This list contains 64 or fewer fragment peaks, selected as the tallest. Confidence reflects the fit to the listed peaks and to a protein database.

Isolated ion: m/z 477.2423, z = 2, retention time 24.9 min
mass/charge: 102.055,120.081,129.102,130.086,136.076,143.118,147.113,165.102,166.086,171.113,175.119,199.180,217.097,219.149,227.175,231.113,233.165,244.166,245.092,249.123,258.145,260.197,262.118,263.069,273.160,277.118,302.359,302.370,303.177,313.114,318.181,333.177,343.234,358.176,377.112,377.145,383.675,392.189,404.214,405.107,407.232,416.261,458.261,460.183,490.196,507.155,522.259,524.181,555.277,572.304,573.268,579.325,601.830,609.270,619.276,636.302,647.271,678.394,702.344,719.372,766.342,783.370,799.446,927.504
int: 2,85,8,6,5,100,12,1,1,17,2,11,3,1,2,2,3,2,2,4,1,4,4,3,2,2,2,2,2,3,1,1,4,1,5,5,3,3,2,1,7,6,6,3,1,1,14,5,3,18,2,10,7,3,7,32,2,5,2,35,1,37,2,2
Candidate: GLFNDM(ox)IK (confidence 0.99)
Elemental formula: C42H68N10O13S
Mass error: +1.3 ppm
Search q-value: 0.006
From protein: Small ribosomal subunit protein uS2 (rpsB, Q5ZUS8)
Residues: 124-131
Precursor neutral mass: 952.470 Da
Stretches of unproven order: G1-L2
Interpreted peaks:
ion	m/z
immonium F	120.081
y_1-H2O	129.102
y_1-NH3	130.086
a_2	143.118
y_1	147.113
b_2	171.113
y_2	260.197
internal FN	262.118
internal DM(ox)	263.069
b_3	318.181
y_3-CH4SO	343.234
internal NDM(ox)	377.112
internal FND	377.145
y_6-NH3^2+	383.675
y_6^2+	392.189
y_3	407.232
y_4-CH4SO	458.261
internal NDM(ox)I	490.196
y_4	522.259
internal FNDM(ox)	524.181
y_5-CH4SO	572.304
y_5-NH3	619.276
y_5	636.302
y_6-CH4SO	719.372
y_6-NH3	766.342
y_6	783.370

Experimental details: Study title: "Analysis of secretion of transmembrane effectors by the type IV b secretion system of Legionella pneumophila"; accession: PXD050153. Source species: Legionella pneumophila. Protein cleavage by trypsin. Spectra were acquired by HCD fragmentation; the instrument was Q Exactive.